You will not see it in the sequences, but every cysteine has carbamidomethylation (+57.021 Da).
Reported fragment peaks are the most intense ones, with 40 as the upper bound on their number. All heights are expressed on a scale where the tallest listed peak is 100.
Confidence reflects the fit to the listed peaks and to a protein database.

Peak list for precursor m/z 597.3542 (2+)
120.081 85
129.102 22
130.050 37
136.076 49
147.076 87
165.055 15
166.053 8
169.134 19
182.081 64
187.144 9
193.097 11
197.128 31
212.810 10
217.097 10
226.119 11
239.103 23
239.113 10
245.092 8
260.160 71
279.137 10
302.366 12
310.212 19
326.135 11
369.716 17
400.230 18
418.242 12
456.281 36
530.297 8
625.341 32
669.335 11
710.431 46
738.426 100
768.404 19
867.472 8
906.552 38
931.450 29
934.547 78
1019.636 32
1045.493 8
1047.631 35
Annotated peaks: 147.08 = y1 +Q, 260.16 = y2 +I, 456.28 = y4 +PV, 400.23 = b4, 625.34 = b6 +PQ, 738.43 = b7 +L, 369.72 = b7^2, 418.24 = b8^2 +P, 934.55 = b9 +V, 1047.63 = b10 +I, 130.05 = y1-NH3, 710.43 = a7, 906.55 = a9, 1019.64 = a10, 169.13 = int PV-CO, 197.13 = int PV, 226.12 = int PQ, 310.21 = int LPV
Likeliest peptide: RTAAPQLPVIQ - 0.99
Elemental formula: C53H92N16O15
Calculated mass: 1192.6928 Da
Precursor mass error: +0.9 ppm
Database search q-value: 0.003
Observed mass: 1192.694 Da
Residues whose order the peaks leave open: R1-A4, P5-Q6

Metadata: The sample is from Legionella pneumophila. Digest: trypsin. The peptide ions were fragmented by HCD; the mass spectrometer was Q Exactive.